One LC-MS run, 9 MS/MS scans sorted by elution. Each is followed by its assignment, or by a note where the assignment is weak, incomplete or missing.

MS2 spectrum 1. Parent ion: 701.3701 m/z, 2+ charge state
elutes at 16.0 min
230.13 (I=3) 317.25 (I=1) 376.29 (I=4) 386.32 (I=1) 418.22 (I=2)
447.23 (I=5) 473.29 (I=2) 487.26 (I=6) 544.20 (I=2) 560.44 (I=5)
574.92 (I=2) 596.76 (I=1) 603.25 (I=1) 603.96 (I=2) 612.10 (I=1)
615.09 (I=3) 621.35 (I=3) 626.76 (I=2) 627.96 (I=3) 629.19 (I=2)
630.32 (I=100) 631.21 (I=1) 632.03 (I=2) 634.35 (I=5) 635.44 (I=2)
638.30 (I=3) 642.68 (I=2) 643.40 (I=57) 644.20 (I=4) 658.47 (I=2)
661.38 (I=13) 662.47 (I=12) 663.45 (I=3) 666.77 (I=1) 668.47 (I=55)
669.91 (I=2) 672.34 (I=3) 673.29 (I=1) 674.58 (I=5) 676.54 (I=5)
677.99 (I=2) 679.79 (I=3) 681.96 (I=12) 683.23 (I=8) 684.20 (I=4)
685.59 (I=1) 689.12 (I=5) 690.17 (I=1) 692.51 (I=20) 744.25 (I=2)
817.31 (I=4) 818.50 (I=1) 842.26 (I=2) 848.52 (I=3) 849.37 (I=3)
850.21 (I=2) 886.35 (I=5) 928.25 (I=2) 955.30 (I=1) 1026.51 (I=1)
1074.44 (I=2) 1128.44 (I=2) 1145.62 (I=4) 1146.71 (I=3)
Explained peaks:
- 376.29: y1 +K[+229.1629]
- 447.23: y2 +A
- 560.44: y3 +L
- 817.31: y5 +QE
- 418.22: b2 +[+229.1629]-ST
- 842.26: b5 +S[+79.9663]QE
- 672.34: y4-NH3
- 886.35: y6-H3PO4
- 487.26: b3-H3PO4
- 615.09: b4-H3PO4
- 744.25: b5-H3PO4
- 692.51: prec-H2O²⁺
- 673.29: y4-NH3 M+1
- 818.50: y5 M+1
Sequence: [+229.1629]-STS[+79.9663]QELAK[+229.1629] - probable, 90%
Modified residues: a TMT 6/10/11-plex tag on the N-terminus, phosphorylation on S3 and a TMT 6/10/11-plex tag on K8 | Mass error: -4.4 ppm | From protein: Solute carrier family 45 member 4 (SLC45A4, Q5BKX6) | Species: Homo sapiens

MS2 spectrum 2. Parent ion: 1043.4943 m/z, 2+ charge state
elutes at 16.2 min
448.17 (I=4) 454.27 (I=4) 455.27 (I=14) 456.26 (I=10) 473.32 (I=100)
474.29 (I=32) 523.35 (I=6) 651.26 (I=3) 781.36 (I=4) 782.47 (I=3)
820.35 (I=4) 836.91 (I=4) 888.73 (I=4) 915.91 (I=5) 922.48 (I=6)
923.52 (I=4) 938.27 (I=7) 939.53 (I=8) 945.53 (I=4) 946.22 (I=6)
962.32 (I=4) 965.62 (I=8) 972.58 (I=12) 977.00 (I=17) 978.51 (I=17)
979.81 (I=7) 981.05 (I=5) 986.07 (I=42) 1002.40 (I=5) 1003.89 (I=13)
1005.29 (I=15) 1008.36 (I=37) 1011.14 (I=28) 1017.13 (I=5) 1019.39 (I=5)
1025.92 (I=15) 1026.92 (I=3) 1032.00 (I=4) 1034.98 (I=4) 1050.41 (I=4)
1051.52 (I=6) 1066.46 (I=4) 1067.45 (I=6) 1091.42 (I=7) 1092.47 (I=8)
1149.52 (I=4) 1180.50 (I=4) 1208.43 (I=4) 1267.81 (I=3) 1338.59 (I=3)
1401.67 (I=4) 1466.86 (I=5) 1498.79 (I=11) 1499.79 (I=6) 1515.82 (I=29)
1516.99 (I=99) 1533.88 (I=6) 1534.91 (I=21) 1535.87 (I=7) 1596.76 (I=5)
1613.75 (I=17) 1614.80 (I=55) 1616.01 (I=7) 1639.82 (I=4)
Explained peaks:
- 473.32: y4
- 1066.46: y11
- 454.27: b2 +[+229.1629]-SH
- 820.35: b5 +S[+79.9663]QA
- 1091.42: b8 +SLA
- 1498.79: b13
- 1613.75: b14 +D
- 455.27: y4-H2O
- 978.51: y10-NH3
- 1534.91: y16-H3PO4
- 523.35: b3-H3PO4
- 651.26: b4-H3PO4
- 922.48: b7-H3PO4
- 1002.40: b7-H2O
- 1050.41: b9-H3PO4
- 1515.82: b14-H3PO4
- 1596.76: b14-NH3
- 474.29: y4 M+1
- 923.52: b7-H3PO4 M+1
- 1499.79: b13 M+1
- 1535.87: y16-H3PO4 M+1
Sequence: [+229.1629]-SHS[+79.9663]QASLAGPGPVDPSNR - probable, 85% or [+229.1629]-S[+79.9663]HSQASLAGPGPVDPSNR - outside chance, 5%
The peaks do not settle the modification site.
Modified residues: a TMT 6/10/11-plex tag on the N-terminus and phosphorylation on S3 | Mass error: -4.9 ppm | From protein: Cingulin (CGN, Q9P2M7) | Species: Homo sapiens

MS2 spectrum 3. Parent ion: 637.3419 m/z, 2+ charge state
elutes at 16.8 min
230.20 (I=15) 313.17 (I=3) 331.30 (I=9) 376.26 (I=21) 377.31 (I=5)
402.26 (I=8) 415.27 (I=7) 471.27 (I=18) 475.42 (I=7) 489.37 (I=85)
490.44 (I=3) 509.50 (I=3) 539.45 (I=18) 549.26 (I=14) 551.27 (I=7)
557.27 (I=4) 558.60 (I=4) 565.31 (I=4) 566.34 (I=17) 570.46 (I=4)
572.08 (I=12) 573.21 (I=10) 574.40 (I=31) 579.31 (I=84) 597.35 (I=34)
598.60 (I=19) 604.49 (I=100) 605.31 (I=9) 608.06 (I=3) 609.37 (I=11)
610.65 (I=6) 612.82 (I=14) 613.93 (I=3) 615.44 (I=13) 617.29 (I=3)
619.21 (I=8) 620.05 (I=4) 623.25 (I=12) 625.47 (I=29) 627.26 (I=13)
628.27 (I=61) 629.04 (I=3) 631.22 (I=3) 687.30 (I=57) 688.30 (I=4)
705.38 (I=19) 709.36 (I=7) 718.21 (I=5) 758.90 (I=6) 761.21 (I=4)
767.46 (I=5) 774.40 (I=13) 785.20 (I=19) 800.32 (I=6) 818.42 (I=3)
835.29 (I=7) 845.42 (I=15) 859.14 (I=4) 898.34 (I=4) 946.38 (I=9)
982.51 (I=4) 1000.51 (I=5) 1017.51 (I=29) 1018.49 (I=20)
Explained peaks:
- 376.26: y1 +K[+229.1629]
- 489.37: y2 +L
- 604.49: y3 +D
- 705.38: y4 +T
- 331.30: b1 +[+229.1629]-T
- 402.26: b2 +A
- 785.20: b5 +S[+79.9663]TD
- 898.34: b6 +L
- 774.40: y5-H3PO4
- 845.42: y6-H3PO4
- 471.27: b3-H3PO4
- 551.27: b3-H2O
- 687.30: b5-H3PO4
- 800.32: b6-H3PO4
- 628.27: prec-H2O²⁺
- 377.31: y1 M+1
- 490.44: y2 M+1
- 605.31: y3 M+1
Sequence: [+229.1629]-TAS[+79.9663]TDLK[+229.1629] - secure, 99%
Modified residues: a TMT 6/10/11-plex tag on the N-terminus, phosphorylation on S3 and a TMT 6/10/11-plex tag on K7 | Mass error: -3.1 ppm | From protein: Rab11 family-interacting protein 1 (RAB11FIP1, Q6WKZ4) | Species: Homo sapiens

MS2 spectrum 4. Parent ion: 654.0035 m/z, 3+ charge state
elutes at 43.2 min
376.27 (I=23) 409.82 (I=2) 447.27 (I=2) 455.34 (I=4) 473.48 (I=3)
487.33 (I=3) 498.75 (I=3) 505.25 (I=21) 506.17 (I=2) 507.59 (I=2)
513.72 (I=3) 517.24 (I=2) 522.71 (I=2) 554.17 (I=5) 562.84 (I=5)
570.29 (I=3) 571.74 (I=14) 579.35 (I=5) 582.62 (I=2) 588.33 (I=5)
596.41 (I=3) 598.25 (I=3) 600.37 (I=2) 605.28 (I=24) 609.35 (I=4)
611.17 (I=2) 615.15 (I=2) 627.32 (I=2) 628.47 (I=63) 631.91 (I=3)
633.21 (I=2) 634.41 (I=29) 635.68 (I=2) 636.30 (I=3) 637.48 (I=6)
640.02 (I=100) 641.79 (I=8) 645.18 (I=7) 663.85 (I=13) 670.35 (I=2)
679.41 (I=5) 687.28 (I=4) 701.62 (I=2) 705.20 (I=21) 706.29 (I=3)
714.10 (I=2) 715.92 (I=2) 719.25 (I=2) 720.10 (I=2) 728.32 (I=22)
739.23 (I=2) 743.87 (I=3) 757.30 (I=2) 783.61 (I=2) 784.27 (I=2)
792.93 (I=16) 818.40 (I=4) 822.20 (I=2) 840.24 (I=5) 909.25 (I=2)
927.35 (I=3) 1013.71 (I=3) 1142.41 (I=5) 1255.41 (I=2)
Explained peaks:
- 376.27: y1 +K[+229.1629]
- 505.25: y2 +E
- 634.41: y3 +E
- 705.20: y4 +A
- 818.40: y5 +L
- 409.82: y5²⁺
- 840.24: b5
- 927.35: b6 +S
- 1142.41: b8 +SQ
- 571.74: b8²⁺
- 1255.41: b9 +L
- 628.47: b9²⁺
- 663.85: b10²⁺ +A
- 728.32: b11²⁺ +E
- 487.33: y2-H2O
- 687.28: y4-H2O
- 522.71: b8-H3PO4²⁺
- 579.35: b9-H3PO4²⁺
- 679.41: b11-H3PO4²⁺
- 743.87: b12-H3PO4²⁺
- 598.25: a3
- 792.93: b12²⁺ or y12-H2O²⁺
- 506.17: y2 M+1
- 706.29: y4 M+1
Sequence: [+229.1629]-QT[+79.9663]SLTSSQLAEEK[+229.1629] - uncertain, 55% or [+229.1629]-QTS[+79.9663]LTSSQLAEEK[+229.1629] - uncertain, 45%
The peaks do not settle the modification site.
From protein: Angiomotin-like protein 1 (AMOTL1, Q8IY63) | Species: Homo sapiens

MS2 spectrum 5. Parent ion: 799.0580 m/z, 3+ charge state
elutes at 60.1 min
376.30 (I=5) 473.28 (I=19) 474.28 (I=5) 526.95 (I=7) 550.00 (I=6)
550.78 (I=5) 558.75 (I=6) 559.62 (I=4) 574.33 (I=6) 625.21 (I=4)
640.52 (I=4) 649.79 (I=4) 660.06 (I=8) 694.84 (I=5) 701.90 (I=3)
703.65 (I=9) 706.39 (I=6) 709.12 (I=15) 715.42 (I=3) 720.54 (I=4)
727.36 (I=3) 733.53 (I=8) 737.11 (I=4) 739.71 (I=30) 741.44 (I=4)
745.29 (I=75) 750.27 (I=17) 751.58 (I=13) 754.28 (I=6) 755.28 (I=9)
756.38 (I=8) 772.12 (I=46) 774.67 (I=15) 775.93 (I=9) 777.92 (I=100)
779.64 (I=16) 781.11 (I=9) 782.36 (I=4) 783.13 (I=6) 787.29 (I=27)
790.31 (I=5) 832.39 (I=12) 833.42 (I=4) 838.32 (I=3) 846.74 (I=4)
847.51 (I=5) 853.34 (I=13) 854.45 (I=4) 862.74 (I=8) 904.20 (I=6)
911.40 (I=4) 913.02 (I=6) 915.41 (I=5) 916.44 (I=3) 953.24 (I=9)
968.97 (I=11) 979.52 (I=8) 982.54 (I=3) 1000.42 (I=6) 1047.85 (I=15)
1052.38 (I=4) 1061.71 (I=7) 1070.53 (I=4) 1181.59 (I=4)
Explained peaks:
- 376.30: y1 +K[+229.1629]
- 473.28: y2 +P
- 574.33: y3 +T
- 832.39: y5 +EE
- 979.52: y6 +M[+15.9949]
- 558.75: y7²⁺ +H
- 715.42: y10²⁺ +NQA
- 772.12: y11²⁺ +L
- 625.21: b3 +[+229.1629]-S[+79.9663]VE
- 853.34: b5 +LD
- 709.12: b10²⁺
- 911.40: b13²⁺ +M[+15.9949]EE
- 755.28: b5-H3PO4
- 982.54: b7-H3PO4
- 1181.59: b9-H3PO4
- 660.06: b10-H3PO4²⁺
- 733.53: b11-H3PO4²⁺
- 913.02: b14-H3PO4²⁺
- 474.28: y2 M+1
- 833.42: y5 M+1
- 854.45: b5 M+1
Sequence: [+229.1629]-S[+79.9663]VELDLNQAHM[+15.9949]EETPK[+229.1629] - secure, 99%
Modified residues: a TMT 6/10/11-plex tag on the N-terminus, phosphorylation on S1, oxidation on M11 and a TMT 6/10/11-plex tag on K16 | Mass error: -0.9 ppm | From protein: Maternal embryonic leucine zipper kinase (MELK, Q14680) | Species: Homo sapiens

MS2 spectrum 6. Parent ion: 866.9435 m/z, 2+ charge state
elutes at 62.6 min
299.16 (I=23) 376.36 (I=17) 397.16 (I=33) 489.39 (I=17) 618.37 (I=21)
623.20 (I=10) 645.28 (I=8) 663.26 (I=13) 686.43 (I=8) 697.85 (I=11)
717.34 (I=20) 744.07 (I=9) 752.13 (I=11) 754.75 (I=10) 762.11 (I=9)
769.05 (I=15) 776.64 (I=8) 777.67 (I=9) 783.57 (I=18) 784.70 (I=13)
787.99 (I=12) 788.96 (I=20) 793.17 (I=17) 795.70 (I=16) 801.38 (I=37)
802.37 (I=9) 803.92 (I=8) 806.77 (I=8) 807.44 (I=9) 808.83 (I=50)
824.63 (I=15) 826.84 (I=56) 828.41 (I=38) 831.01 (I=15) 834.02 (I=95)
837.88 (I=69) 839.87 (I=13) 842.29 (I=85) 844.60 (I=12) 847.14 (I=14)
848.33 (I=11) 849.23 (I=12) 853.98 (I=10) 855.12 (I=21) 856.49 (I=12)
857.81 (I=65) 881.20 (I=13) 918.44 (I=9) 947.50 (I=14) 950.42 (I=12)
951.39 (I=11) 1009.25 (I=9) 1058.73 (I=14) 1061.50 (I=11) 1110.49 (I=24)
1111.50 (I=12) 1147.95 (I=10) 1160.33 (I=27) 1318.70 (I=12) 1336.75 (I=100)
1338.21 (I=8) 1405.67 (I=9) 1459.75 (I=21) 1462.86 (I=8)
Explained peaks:
- 376.36: y1 +K[+229.1629]
- 489.39: y2 +L
- 618.37: y3 +E
- 717.34: y4 +V
- 947.50: y6 +TE
- 1110.49: y7 +Y
- 1336.75: y9 +PE
- 397.16: b1 +[+229.1629]-S[+79.9663]
- 623.20: b3 +PE
- 1318.70: y9-H2O
- 918.44: b6-H3PO4
- 857.81: prec-H2O²⁺
- 1111.50: y7 M+1
Sequence: [+229.1629]-S[+79.9663]PEYTEVELK[+229.1629] - secure, 99%
Modified residues: a TMT 6/10/11-plex tag on the N-terminus, phosphorylation on S1 and a TMT 6/10/11-plex tag on K10 | Mass error: -0.8 ppm | From protein: RNA-binding protein 20 (RBM20, Q5T481) | Species: Homo sapiens

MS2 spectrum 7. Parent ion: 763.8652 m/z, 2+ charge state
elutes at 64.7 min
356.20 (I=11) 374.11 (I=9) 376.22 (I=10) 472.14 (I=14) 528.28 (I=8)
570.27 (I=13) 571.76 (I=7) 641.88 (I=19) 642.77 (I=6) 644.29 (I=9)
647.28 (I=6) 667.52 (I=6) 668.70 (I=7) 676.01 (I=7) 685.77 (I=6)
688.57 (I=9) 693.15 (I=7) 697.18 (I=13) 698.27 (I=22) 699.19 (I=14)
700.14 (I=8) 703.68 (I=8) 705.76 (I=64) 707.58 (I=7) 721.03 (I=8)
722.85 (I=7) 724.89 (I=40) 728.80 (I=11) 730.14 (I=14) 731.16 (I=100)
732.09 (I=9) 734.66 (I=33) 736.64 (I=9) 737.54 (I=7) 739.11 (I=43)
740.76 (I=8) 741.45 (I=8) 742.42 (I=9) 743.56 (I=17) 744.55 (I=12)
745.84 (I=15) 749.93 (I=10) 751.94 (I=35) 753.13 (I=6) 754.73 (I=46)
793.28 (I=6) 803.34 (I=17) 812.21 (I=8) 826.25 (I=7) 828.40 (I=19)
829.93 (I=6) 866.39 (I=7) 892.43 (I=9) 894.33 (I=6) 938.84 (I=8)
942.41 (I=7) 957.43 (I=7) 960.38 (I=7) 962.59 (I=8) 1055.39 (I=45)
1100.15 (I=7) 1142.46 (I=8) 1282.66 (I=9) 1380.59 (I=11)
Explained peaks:
- 472.14: y4
- 699.19: y6 +NI
- 812.21: y7 +L
- 828.40: b5
- 942.41: b6 +N
- 1055.39: b7 +I
- 1142.46: b8 +S
- 1380.59: b10 +S[+79.9663]A
- 374.11: y4-H3PO4
- 698.27: b4-NH3
- 1282.66: b10-H3PO4
- 754.73: prec-H2O²⁺
- 700.14: y6 M+1
Sequence: [+229.1629]-NLEELNISS[+79.9663]AQ - secure, 98%
Modified residues: a TMT 6/10/11-plex tag on the N-terminus and phosphorylation on S9 | Mass error: -4.6 ppm | From protein: Small ribosomal subunit protein uS17m (MRPS17, Q9Y2R5) | Species: Homo sapiens

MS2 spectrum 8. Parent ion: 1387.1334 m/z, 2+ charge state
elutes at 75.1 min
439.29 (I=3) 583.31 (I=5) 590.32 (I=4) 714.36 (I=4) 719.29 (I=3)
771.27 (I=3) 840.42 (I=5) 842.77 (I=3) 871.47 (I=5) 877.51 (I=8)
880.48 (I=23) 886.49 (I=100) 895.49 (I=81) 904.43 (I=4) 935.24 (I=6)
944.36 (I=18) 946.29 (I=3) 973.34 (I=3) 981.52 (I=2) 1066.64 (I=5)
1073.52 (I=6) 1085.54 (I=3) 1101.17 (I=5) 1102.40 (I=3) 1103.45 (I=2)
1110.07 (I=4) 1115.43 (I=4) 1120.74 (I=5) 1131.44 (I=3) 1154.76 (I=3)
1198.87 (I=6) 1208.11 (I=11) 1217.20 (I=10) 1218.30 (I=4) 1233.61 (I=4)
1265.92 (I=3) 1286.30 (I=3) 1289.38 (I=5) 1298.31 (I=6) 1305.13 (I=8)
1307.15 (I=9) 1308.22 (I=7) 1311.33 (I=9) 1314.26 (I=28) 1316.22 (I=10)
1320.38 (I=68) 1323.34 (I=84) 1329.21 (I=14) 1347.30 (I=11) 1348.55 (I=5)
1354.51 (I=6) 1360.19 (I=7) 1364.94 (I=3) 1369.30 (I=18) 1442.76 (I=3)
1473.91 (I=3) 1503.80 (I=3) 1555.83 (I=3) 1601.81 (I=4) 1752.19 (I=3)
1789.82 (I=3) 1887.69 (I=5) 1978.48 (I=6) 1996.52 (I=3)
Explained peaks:
- 590.32: y5
- 719.29: y6 +E
- 1131.44: y10
- 1601.81: y16
- 944.36: y20²⁺
- 1115.43: y24²⁺
- 714.36: b7
- 771.27: b8 +G
- 886.49: b9 +D
- 1442.76: b17
- 1555.83: b18 +L
- 946.29: y9-H3PO4
- 1120.74: y11-H3PO4
- 1233.61: y12-H3PO4
- 1503.80: y16-H3PO4
- 1789.82: y20-H3PO4
- 895.49: y20-H3PO4²⁺
- 981.52: y22-H3PO4²⁺
- 1066.64: y24-H3PO4²⁺
- 1110.07: y25-H3PO4²⁺
- 1217.20: y27-H3PO4²⁺
- 439.29: b4-H2O
- 583.31: b6-H2O
- 1073.52: a12
Sequence: [+42.0106]-AETLSGLGDSGAAGAAALSSAS[+79.9663]SETGTRR - outside chance, 35% or [+42.0106]-AETLSGLGDSGAAGAAALSS[+79.9663]ASSETGTRR - outside chance, 35% or [+42.0106]-AETLSGLGDSGAAGAAALSSASS[+79.9663]ETGTRR - outside chance, 10% or [+42.0106]-AETLSGLGDSGAAGAAALS[+79.9663]SASSETGTRR - outside chance, 10%
The peaks do not settle the modification site.
From protein: Scaffold attachment factor B1 (SAFB, Q15424) | Species: Homo sapiens

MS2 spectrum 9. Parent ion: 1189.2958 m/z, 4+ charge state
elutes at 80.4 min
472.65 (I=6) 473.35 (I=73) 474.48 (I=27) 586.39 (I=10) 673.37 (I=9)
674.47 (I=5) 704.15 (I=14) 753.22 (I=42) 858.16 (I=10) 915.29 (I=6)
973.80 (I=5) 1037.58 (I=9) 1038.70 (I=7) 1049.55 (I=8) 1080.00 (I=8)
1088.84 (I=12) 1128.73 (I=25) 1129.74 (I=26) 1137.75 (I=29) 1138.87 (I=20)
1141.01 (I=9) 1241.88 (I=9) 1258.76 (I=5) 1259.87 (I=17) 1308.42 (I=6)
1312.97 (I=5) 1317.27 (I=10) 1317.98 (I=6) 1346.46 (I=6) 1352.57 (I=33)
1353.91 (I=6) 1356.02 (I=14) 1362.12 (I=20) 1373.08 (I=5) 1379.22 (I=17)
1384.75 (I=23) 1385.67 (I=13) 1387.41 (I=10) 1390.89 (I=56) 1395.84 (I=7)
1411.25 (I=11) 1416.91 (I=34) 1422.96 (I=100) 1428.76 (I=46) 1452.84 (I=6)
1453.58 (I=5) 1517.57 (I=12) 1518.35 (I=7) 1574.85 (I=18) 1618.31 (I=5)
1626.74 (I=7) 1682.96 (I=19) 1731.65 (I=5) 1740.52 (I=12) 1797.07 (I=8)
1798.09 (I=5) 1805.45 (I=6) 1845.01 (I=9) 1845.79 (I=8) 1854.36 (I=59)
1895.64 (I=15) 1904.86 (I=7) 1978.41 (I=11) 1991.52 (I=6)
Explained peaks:
- 473.35: y2 +PK[+229.1629]
- 586.39: y3 +L
- 673.37: y4 +S
- 1049.55: y7 +TM[+15.9949]Q
- 753.22: b8²⁺
- 858.16: b10²⁺ +PL
- 915.29: b11²⁺ +D
- 1037.58: b13²⁺ +DE
- 1137.75: b15²⁺ +TV
- 1352.57: b19²⁺
- 1395.84: b20²⁺ +S
- 1452.84: b21²⁺ +N
- 1517.57: b22²⁺ +E
- 1797.07: b27²⁺
- 704.15: b8-H3PO4²⁺
- 1088.84: b15-H3PO4²⁺
- 1346.46: b20-H3PO4²⁺
- 474.48: y2 M+1
- 674.47: y4 M+1
Sequence: [+229.1629]-YVES[+79.9663]DDEK[+229.1629]PLDDETVNEDASNENSENDITM[+15.9949]QSLPK[+229.1629] - probable, 85% or [+229.1629]-Y[+79.9663]VESDDEK[+229.1629]PLDDETVNEDASNENSENDITM[+15.9949]QSLPK[+229.1629] - outside chance, 10%
The peaks do not settle the modification site.
Modified residues: a TMT 6/10/11-plex tag on the N-terminus, phosphorylation on S4, a TMT 6/10/11-plex tag on K8, oxidation on M30 and a TMT 6/10/11-plex tag on K35 | Mass error: -0.6 ppm | From protein: Transcriptional regulator ATRX (ATRX, P46100) | Species: Homo sapiens

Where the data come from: The sample comes from Homo sapiens. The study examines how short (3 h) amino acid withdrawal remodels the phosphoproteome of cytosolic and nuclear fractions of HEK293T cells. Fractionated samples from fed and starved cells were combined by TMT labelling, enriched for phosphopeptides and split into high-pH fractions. Nuclear/cytosolic fractionation; LysC/trypsin digestion, TMT labelling and pooling, Fe-NTA phosphopeptide enrichment, high-pH reversed-phase fractionation (6 fractions); nanoLC on Accucore150 C18, Orbitrap Fusion Lumos, SPS-MS3 TMT. Recorded for this sample: strain: HEK293T; material: cells; extract: phosphopeptide enrichment (Fe-NTA); fraction: 4. Cleaved with trypsin. Instrument: Orbitrap Fusion Lumos; fragmentation: CID. Fragment m/z values are accurate only to about 0.5.